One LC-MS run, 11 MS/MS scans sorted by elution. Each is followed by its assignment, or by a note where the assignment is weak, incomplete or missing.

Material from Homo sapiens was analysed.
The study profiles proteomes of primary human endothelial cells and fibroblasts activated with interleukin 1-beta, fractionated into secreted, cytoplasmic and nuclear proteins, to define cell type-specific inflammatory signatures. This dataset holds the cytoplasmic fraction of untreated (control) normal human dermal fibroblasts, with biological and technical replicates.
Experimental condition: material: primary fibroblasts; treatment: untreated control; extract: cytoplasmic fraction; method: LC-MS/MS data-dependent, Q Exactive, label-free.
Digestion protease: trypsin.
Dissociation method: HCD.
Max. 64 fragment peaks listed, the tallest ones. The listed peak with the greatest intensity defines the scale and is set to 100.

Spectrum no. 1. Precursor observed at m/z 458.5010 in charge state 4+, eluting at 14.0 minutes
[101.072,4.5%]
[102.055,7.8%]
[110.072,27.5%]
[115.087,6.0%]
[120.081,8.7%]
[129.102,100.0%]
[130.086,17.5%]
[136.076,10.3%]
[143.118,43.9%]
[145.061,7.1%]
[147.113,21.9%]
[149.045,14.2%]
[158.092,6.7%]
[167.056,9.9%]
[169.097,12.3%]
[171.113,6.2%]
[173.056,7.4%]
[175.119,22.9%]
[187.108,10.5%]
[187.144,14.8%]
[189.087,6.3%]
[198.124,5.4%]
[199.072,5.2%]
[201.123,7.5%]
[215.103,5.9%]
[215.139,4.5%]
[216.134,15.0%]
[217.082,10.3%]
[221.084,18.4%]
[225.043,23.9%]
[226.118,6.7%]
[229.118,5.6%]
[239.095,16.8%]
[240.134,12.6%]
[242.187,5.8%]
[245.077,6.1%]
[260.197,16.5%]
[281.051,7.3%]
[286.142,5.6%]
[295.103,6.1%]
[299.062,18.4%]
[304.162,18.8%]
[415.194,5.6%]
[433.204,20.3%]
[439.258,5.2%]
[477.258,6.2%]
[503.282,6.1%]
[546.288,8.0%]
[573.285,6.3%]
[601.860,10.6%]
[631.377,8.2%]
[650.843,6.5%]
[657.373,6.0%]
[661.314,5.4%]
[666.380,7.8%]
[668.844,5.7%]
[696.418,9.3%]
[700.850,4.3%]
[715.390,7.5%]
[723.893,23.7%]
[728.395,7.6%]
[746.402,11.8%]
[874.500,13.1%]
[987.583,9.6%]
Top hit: VN[Deamidated]GLDESKIKDKNELK (prob. 99%)
Ions assigned: 102.06 immonium E, 129.10 y1-18, 130.09 y1-17, 147.11 y1, 187.11 a2, 215.10 b2, 242.19 y2-18, 260.20 y2, 286.14 int N[Deamidated]GL, 503.28 y4, 601.86 y10^2+, 631.38 y5, 657.37 y11-18^2+, 666.38 y11^2+, 723.89 y12^2+, 728.40 y6-18, 746.40 y6, 874.50 y7, 987.58 y8

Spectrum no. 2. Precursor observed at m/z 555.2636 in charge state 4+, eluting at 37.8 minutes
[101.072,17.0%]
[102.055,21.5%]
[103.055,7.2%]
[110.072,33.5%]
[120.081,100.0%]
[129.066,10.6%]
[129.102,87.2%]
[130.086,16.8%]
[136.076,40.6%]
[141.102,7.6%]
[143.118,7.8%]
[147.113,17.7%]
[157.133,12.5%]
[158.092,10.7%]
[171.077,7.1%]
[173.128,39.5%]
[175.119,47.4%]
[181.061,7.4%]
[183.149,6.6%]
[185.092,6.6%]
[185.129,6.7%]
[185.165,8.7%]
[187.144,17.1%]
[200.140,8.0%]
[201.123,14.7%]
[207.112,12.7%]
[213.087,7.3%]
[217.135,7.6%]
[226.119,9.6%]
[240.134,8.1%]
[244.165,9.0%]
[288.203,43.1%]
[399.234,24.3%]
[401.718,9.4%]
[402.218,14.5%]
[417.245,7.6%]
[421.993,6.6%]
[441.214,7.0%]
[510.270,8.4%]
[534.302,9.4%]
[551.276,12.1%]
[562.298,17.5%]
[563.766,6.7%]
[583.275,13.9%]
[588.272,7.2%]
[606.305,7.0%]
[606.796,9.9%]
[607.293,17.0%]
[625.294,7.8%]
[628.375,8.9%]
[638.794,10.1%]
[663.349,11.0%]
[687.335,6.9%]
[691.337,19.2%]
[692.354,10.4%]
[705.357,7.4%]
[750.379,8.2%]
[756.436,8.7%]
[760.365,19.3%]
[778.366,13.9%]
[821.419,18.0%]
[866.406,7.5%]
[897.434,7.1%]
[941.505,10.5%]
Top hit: RLEYESFQC[Carbamidomethyl]GQQM[Oxidation]KELR (prob. 99%)
Ions assigned: 101.07 immonium Q, 102.06 immonium E, 120.08 immonium F, 136.08 immonium Y, 158.09 y1-17, 175.12 y1, 288.20 y2, 399.23 b3, 401.72 y6-18^2+, 417.25 y3, 534.30 a4, 551.28 y9-64^2+, 562.30 b4, 583.28 y9^2+, 628.38 y5-64, 638.79 y10-17^2+, 663.35 a5, 691.34 b5, 750.38 a6, 756.44 y6-64, 760.37 b6-18, 778.37 b6

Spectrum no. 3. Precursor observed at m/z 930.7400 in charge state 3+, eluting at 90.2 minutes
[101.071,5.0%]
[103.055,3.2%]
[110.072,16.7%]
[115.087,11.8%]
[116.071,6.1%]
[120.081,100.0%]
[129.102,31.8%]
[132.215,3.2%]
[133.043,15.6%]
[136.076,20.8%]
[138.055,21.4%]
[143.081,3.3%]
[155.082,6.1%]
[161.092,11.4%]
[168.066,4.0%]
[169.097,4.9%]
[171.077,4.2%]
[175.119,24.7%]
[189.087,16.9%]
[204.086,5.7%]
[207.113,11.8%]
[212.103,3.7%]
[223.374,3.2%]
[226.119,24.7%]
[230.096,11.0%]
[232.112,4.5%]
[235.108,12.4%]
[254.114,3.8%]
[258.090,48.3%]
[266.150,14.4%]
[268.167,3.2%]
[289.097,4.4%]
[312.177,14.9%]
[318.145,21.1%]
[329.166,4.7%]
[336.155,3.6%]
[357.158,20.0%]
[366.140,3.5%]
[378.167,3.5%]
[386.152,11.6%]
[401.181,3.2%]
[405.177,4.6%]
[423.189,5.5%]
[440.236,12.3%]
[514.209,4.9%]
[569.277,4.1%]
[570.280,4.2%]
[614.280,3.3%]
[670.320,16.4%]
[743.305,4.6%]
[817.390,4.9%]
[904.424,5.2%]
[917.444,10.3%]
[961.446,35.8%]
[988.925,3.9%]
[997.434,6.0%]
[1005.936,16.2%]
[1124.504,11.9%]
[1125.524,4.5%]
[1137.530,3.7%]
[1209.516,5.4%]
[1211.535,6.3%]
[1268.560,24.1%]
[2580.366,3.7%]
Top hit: TSFSPC[Carbamidomethyl]VPQC[Carbamidomethyl]QTQGSYGSFTEQHR at M+1 (prob. 90%)
Ions assigned: 101.07 immonium Q, 110.07 immonium H, 120.08 immonium F, 133.04 immonium C(cam), 136.08 immonium Y, 161.09 a2, 171.08 b2-18, 175.12 y1, 189.09 b2, 207.11 int SF-28, 226.12 int PQ, 230.10 int PC[Carbamidomethyl]-28, 235.11 int SF, 258.09 int PC[Carbamidomethyl], 289.10 int QC[Carbamidomethyl], 312.18 y2, 318.15 b3-18, 336.16 b3, 357.16 int PC[Carbamidomethyl]V, 378.17 int FTE, 405.18 b4-18, 423.19 b4, 440.24 y3, 514.21 int PQC[Carbamidomethyl]Q, 569.28 y4, 570.28 y4 isotope, 670.32 y5, 817.39 y6, 904.42 y7, 961.45 y8, 997.43 y17-17^2+, 1005.94 y17^2+, 1124.50 y9, 1211.54 y10, 1268.56 y11

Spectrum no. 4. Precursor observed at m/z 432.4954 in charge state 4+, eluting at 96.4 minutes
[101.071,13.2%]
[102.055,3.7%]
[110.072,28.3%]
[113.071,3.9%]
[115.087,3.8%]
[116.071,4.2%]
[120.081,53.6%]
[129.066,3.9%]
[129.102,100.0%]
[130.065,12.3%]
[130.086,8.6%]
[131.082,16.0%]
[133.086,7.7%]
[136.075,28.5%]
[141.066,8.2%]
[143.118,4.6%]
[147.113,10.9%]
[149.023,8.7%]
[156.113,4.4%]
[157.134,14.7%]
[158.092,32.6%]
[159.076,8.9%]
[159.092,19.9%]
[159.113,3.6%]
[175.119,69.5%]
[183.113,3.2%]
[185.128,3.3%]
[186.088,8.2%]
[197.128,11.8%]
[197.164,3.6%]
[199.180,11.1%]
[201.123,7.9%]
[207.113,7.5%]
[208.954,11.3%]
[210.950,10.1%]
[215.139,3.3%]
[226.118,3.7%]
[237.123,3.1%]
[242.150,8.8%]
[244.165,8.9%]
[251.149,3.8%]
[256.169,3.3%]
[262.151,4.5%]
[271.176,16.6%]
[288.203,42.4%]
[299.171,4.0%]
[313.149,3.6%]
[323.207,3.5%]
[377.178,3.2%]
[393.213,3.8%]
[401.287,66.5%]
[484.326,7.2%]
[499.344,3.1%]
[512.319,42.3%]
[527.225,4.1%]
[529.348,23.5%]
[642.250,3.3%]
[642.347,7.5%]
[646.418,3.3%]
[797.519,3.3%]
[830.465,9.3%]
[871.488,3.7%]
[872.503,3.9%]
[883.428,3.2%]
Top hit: NALKWDKDNLQILR (prob. 99%)
Ions assigned: 101.07 immonium Q, 158.09 a2, 159.09 immonium W, 175.12 y1, 186.09 b2, 271.18 a3, 288.20 y2, 299.17 b3, 401.29 y3, 512.32 y4-17, 529.35 y4, 642.35 y10-17^2+

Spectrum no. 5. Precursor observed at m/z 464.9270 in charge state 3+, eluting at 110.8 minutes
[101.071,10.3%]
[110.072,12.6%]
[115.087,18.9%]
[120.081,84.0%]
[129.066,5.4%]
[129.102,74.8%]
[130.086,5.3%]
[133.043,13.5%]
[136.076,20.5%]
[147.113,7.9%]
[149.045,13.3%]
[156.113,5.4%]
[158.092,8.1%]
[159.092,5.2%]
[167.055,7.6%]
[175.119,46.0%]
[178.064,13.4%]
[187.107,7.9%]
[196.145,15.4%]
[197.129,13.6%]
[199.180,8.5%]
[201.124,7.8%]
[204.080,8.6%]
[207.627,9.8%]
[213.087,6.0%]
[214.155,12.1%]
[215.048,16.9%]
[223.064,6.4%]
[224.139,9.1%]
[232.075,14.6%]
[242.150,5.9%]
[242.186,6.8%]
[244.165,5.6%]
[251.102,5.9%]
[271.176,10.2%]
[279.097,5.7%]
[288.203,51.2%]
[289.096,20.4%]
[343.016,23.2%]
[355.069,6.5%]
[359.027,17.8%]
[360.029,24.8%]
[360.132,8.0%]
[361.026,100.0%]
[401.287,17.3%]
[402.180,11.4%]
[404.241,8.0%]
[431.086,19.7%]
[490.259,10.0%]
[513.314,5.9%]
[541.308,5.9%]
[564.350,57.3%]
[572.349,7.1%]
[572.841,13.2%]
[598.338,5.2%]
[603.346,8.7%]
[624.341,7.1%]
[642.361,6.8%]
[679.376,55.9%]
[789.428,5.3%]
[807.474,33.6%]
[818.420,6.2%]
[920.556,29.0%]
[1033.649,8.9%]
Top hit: AC[Carbamidomethyl]QLLKDYLLR (prob. 99%)
Ions assigned: 101.07 immonium Q, 133.04 immonium C(cam), 136.08 immonium Y, 158.09 y1-17, 175.12 y1, 204.08 a2, 232.08 b2, 271.18 y2-17, 288.20 y2, 360.13 b3, 401.29 y3, 402.18 int C[Carbamidomethyl]QL, 404.24 y6^2+, 564.35 y4, 572.35 y9-18^2+, 572.84 y9-17^2+, 679.38 y5, 807.47 y6, 920.56 y7, 1033.65 y8

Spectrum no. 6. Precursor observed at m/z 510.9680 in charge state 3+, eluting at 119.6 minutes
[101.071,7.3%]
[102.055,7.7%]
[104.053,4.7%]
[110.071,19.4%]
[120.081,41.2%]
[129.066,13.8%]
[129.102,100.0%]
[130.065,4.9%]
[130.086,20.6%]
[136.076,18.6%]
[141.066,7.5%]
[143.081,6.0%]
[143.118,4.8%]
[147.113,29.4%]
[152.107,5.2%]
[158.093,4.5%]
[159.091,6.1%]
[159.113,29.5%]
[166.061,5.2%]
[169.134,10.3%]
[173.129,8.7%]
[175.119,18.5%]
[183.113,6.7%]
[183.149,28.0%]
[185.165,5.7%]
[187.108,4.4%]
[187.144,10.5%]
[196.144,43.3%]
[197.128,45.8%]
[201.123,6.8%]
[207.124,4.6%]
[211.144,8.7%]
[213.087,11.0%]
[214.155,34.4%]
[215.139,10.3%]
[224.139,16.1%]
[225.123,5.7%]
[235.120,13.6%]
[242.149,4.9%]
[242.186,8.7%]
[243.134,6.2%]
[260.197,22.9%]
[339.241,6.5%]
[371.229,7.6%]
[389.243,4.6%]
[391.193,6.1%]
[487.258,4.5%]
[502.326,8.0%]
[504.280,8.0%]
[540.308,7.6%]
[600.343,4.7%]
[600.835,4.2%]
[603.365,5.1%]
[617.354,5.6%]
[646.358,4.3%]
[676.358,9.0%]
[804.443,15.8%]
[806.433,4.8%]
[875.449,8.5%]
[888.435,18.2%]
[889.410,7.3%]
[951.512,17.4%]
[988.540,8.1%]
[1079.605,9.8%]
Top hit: QLPLKFSNTLELK (prob. 99%)
Ions assigned: 101.07 a1, 102.06 immonium E, 120.08 immonium F, 129.10 y1-18, 130.09 y1-17, 147.11 y1, 214.16 a2, 224.14 b2-18, 225.12 b2-17, 242.15 b2, 242.19 y2-18, 260.20 y2, 339.24 int PLK, 371.23 y3-18, 389.24 y3, 502.33 y4, 540.31 y9^2+, 603.37 y5, 804.44 y7, 951.51 y8, 1079.61 y9

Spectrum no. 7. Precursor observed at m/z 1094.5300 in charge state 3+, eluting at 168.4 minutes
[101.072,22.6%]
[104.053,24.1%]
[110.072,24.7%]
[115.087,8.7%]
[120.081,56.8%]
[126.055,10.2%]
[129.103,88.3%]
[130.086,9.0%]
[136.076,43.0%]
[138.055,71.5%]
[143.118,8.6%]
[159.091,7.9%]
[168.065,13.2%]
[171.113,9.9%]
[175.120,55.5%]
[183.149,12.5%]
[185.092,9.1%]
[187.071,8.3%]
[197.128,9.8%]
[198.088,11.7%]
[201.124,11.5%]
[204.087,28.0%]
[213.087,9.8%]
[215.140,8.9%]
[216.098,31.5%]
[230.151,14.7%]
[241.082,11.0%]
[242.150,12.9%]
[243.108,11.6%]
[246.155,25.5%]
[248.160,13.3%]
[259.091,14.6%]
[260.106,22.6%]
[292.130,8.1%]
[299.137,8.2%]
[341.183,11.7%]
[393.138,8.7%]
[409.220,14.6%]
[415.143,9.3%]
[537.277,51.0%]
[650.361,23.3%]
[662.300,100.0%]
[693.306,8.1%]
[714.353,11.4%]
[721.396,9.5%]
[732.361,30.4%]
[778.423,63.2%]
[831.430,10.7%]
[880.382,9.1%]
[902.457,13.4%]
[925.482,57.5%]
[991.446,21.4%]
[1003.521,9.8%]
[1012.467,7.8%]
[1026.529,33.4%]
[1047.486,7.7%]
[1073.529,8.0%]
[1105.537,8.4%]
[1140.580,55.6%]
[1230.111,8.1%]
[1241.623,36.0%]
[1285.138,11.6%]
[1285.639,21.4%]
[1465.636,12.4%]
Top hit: TKEEMIVATSQTSQYGGDLTNTFGAIQYAR at M+1 (prob. 70%); else TKEEMIVATSQTSQ[Deamidated]YGGDLTNTFGAIQYAR (prob. 10%); else TKEEMIVATSQ[Deamidated]TSQYGGDLTNTFGAIQYAR (prob. 5%)
Ions assigned, taking the likeliest candidate: 101.07 immonium Q, 104.05 immonium M, 120.08 immonium F, 136.08 immonium Y, 143.12 int VA-28, 171.11 int VA, 175.12 y1, 197.13 int LT-18, 198.09 int SQ-18, 215.14 int LT, 216.10 int SQ, 230.15 b2, 241.08 int EE-18, 242.15 int IQ, 246.16 y2, 259.09 int EE, 292.13 int QY, 341.18 b3-18, 393.14 int YGGD, 409.22 y3, 537.28 y4, 650.36 y5, 714.35 b6-18, 721.40 y6, 732.36 b6, 778.42 y7, 831.43 b7, 902.46 b8, 925.48 y8, 1003.52 b9, 1026.53 y9, 1073.53 b10-17, 1140.58 y10, 1241.62 y11

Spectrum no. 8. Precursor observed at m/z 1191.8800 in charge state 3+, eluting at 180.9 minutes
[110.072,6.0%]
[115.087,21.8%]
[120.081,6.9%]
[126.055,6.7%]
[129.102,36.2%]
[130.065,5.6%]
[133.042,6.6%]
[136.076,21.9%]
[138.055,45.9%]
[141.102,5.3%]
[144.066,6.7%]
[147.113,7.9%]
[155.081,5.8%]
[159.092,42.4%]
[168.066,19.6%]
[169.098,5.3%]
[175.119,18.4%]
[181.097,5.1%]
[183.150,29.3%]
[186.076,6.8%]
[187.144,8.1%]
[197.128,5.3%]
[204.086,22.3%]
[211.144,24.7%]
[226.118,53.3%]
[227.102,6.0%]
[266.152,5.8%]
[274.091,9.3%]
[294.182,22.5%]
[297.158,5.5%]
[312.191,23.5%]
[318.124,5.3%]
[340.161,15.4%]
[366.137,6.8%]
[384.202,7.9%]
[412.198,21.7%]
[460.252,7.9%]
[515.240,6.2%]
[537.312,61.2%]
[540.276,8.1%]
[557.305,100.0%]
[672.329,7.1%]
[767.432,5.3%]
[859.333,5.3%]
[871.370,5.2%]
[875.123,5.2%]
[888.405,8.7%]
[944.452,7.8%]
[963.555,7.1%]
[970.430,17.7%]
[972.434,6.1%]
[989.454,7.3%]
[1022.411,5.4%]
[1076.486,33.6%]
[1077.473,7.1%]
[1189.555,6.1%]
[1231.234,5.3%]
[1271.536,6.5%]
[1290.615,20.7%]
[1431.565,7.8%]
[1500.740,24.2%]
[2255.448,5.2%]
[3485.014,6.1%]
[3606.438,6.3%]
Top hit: KFC[Carbamidomethyl]AGGSYVGEDC[Carbamidomethyl]PQWMVPITISTSEDPNQAK at M+1 (prob. 90%)
Ions assigned: 120.08 immonium F, 129.10 y1-18, 133.04 immonium C(cam), 136.08 immonium Y, 147.11 y1, 159.09 immonium W, 294.18 int PIT-18, 312.19 int PIT, 340.16 int PNQ, 412.20 int PQW, 460.25 y4, 540.28 y5-17, 557.31 y5, 672.33 y6, 871.37 b8, 888.41 y8, 972.43 y9-17, 989.45 y9, 1076.49 y10, 1189.56 y11, 1271.54 b12, 1290.62 y12, 1431.57 b13, 1500.74 y14

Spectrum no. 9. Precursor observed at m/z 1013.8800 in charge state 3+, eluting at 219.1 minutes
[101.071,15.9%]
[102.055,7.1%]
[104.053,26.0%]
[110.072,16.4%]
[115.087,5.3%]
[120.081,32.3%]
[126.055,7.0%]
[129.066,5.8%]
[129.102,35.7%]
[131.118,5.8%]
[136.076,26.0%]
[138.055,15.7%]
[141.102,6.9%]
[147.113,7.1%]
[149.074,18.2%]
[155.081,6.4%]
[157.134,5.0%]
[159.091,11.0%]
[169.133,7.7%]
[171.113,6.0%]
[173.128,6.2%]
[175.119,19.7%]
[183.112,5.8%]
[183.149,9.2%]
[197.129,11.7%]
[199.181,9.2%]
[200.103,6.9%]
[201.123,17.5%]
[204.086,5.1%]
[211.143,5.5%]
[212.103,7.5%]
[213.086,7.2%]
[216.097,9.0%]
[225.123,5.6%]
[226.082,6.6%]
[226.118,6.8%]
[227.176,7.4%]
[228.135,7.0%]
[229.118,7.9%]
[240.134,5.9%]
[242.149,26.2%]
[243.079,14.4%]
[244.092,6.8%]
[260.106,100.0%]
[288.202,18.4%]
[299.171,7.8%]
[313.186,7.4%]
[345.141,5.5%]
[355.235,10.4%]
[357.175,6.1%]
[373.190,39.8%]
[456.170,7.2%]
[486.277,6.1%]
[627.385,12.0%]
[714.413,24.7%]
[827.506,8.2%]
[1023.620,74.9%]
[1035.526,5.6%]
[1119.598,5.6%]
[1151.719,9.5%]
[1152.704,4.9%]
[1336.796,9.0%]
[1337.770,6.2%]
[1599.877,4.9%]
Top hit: MQILQAVQTNELAFDN[Deamidated]AKPVISPLELR (prob. 55%); else MQILQAVQTN[Deamidated]ELAFDNAKPVISPLELR (prob. 10%); else MQILQ[Deamidated]AVQTNELAFDNAKPVISPLELR (prob. 5%); else MQILQAVQ[Deamidated]TNELAFDNAKPVISPLELR (prob. 5%); else anything else (prob. 25%)
The doubt is over which residue is modified.
Ions assigned, taking the likeliest candidate: 101.07 immonium Q, 102.06 immonium E, 104.05 immonium M, 120.08 immonium F, 169.13 int PV-28, 171.11 int AV, 173.13 int IS-28, 175.12 y1, 183.11 int IS-18, 183.15 int PL-28, 197.13 int PV, 199.18 int IL-28, 200.10 int QA, 201.12 int IS, 211.14 int PL, 216.10 int TN, 226.08 int NE-18, 227.18 int IL, 228.14 int VQ, 242.15 int QI, 243.08 b2-17, 244.09 int NE, 260.11 b2, 288.20 y2, 299.17 int QAV, 313.19 int LQA, 345.14 int TNE, 355.24 int QIL, 357.18 int NEL, 373.19 b3, 486.28 b4, 627.39 y5, 714.41 y6, 827.51 y7, 1023.62 y9, 1119.60 y20-18^2+, 1151.72 y10, 1337.77 y12, 1599.88 y14

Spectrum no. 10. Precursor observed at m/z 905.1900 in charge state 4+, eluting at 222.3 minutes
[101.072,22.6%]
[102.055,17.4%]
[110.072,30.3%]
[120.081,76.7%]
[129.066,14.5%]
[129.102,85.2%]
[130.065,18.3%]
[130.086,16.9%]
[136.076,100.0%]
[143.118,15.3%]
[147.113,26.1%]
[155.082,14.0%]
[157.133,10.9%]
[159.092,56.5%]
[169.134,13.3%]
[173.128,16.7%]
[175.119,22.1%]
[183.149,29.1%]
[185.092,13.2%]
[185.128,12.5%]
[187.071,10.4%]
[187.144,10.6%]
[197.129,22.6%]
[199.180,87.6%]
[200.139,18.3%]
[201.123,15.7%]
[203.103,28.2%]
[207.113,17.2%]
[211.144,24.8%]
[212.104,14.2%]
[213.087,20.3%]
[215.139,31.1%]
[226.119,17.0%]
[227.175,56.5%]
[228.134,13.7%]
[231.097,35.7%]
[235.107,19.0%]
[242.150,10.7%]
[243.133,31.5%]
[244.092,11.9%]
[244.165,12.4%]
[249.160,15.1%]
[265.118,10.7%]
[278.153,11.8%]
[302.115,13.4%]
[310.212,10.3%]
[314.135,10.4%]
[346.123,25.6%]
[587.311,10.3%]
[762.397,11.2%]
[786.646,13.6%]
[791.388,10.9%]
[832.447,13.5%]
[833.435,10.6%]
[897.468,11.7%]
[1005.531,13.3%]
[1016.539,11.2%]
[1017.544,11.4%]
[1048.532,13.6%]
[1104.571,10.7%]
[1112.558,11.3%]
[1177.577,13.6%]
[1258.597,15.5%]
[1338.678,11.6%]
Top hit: LLTETEDWLYEEGEDQAKQAYVDKLEELMK at M+1 (prob. 90%)
Ions assigned: 101.07 immonium Q, 102.06 immonium E, 129.10 y1-18, 130.09 y1-17, 136.08 immonium Y, 147.11 y1, 159.09 immonium W, 199.18 a2, 227.18 b2, 278.15 y2, 310.21 b3-18, 346.12 int TED, 762.40 y6, 833.44 y14^2+, 897.47 y15^2+, 1005.53 y8, 1112.56 y19^2+, 1258.60 y21^2+, 1338.68 y11

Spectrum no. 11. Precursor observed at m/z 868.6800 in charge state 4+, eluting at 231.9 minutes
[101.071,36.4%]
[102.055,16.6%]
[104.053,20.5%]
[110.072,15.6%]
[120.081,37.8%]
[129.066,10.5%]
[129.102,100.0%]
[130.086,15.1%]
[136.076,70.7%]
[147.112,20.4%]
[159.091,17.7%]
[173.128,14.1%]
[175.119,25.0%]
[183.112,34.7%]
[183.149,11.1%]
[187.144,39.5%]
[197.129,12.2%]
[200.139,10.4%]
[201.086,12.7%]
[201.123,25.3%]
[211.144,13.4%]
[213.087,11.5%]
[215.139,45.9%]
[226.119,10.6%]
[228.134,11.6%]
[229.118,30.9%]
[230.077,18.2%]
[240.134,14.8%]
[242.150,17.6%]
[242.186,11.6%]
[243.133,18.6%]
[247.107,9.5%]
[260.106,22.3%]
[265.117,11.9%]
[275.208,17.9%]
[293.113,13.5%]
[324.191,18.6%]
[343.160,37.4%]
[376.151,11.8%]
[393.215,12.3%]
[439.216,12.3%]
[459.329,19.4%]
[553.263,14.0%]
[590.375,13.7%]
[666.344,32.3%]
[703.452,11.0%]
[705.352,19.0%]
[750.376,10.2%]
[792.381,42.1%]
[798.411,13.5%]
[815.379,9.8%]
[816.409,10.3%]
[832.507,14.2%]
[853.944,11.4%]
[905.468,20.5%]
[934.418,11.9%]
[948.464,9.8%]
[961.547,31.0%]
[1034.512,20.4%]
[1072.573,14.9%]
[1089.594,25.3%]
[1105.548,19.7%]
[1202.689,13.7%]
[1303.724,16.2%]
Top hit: Q[Deamidated]VLDNLTMEKSDLEMQYETLQEELMALKK (prob. 45%); else QVLDNLTMEKSDLEMQ[Deamidated]YETLQEELMALKK (prob. 20%); else QVLDN[Deamidated]LTMEKSDLEMQYETLQEELMALKK (prob. 15%); else QVLDNLTMEKSDLEMQYETLQEELMALKK at M+1 (prob. 5%)
Ions assigned, taking the likeliest candidate: 101.07 immonium Q, 102.06 a1, 104.05 immonium M, 129.10 y1-18, 130.09 y1-17, 136.08 immonium Y, 147.11 y1, 201.12 a2, 229.12 b2, 275.21 y2, 324.19 b3-18, 343.16 int LDN, 439.22 b4-18, 459.33 y4, 553.26 b5-18, 590.38 y5, 666.34 b6-18, 703.45 y6, 798.41 y13^2+, 832.51 y7, 853.94 y14-17^2+, 961.55 y8, 1072.57 y9-17, 1089.59 y9, 1202.69 y10, 1303.72 y11